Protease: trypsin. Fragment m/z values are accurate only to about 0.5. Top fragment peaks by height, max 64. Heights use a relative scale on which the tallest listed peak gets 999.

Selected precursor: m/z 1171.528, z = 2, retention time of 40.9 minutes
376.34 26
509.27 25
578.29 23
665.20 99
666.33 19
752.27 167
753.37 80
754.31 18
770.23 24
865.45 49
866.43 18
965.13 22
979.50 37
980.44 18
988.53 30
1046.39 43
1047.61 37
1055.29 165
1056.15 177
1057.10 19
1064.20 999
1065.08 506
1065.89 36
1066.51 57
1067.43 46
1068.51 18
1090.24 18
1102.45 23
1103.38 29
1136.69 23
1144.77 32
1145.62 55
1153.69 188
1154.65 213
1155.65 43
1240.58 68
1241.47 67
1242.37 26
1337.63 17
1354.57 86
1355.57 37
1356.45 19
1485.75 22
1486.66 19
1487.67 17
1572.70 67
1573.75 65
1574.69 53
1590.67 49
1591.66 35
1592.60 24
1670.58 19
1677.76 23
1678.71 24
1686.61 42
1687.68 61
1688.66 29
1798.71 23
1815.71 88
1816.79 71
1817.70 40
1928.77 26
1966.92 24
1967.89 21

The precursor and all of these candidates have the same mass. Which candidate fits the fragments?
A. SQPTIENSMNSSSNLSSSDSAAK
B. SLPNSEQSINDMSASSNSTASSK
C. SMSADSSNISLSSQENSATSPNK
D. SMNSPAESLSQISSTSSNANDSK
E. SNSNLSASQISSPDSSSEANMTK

A, that is, SQPTIENSMNSSSNLSSSDSAAK.

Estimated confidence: secure
Peaks accounted for:
y4	376.34
b5-H2O	509.27
y6	578.29
y7	665.20
y7 isotope	666.33
y8 or b7-H2O	752.27
b7	770.23
y9	865.45
y9 isotope	866.43
y19 2+	965.13
y10	979.50
y10 isotope	980.44
b9	988.53
y21-H2O 2+	1055.29
y21 2+	1064.20
y11	1066.51
y11 isotope	1067.43
b10	1102.45
y12	1153.69
y13	1240.58
y14	1354.57
y14 isotope	1355.57
y15	1485.75
y15 isotope	1486.66
b15	1590.67
b15 isotope	1591.66
b16	1677.76
b16 isotope	1678.71
y17	1686.61
y18-NH3	1798.71
y18	1815.71
y18 isotope	1816.79
y19	1928.77
b19	1966.92
b19 isotope	1967.89